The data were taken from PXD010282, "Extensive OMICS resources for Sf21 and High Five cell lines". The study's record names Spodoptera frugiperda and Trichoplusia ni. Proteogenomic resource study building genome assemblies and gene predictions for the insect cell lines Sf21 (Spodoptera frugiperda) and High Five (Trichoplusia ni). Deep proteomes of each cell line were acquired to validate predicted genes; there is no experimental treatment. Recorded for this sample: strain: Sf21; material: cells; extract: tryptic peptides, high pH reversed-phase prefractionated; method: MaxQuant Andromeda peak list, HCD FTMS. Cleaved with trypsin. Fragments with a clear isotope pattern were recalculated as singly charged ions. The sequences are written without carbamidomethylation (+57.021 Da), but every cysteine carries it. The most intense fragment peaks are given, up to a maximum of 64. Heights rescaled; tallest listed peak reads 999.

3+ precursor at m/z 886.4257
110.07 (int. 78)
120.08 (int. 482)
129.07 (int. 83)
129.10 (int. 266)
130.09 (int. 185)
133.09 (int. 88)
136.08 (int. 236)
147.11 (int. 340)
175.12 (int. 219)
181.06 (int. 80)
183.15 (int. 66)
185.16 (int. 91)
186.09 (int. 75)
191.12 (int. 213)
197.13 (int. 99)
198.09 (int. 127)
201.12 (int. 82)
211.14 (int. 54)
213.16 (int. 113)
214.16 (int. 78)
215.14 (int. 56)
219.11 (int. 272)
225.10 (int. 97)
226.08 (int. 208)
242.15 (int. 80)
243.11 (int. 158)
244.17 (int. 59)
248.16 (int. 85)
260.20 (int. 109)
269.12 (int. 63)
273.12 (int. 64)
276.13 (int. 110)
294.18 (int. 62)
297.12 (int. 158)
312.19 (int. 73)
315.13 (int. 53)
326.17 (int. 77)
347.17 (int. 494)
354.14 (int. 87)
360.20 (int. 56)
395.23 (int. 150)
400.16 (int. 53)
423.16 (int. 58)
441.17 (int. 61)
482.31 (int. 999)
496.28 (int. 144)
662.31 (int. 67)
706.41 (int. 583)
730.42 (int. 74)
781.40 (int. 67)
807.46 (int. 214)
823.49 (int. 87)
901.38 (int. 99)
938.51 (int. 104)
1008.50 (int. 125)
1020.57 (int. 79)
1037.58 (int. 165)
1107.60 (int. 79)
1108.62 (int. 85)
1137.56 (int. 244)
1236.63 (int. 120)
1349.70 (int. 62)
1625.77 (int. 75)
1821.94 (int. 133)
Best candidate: QNAGSGQEFIEM[Oxidation]LVEYDRNEALK (0.90)
Mods: oxidation on M12
Formula: C113H177N31O41S
Calculated mass: 2656.2439 Da
Intensity explained: 37%
Cleavages seen: 9 of 22
Precursor neutral mass: 2656.255 Da
Peak labels: imm F 120.08, y1 147.11, y1-18 129.10, y9 1137.56, imm Y 136.08, b2-17 226.08, y1-17 130.09, b3-17 297.12, b2 243.11, y15-64 1821.94, y8 1008.50, y10 1236.63, y2 260.20, b9-18 901.38, b2-18 225.10, b4-17 354.14, y13 1625.77, y6 730.42, int(SGQ) 273.12, y11 1349.70, b5-17 441.17, int(M[Oxidation]LV) 360.20, int(GQE) 315.13